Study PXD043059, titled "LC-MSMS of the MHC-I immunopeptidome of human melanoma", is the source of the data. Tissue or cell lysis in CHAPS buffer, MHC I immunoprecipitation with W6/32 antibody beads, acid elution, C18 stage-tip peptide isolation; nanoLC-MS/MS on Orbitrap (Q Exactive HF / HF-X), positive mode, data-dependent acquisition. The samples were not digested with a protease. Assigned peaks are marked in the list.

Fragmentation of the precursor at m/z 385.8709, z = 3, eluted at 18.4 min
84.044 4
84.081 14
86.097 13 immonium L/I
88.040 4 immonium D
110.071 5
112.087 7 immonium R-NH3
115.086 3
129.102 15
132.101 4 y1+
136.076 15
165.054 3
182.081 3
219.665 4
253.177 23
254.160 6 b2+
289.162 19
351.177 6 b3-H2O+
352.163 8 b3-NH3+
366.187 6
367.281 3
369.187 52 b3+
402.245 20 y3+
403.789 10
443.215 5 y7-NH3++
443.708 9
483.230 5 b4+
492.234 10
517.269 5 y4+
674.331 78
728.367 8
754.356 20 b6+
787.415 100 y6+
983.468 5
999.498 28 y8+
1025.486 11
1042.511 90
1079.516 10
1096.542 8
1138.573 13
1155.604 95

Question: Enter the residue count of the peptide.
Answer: The peptide is 9 residues long.

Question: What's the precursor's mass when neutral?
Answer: 1154.591 Da, where the mass equals 3 times (m/z − 1.00728).

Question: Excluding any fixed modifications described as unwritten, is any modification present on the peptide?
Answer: The answer is no.

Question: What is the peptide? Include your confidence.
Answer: RPDNRDNRL
Probability: 0.99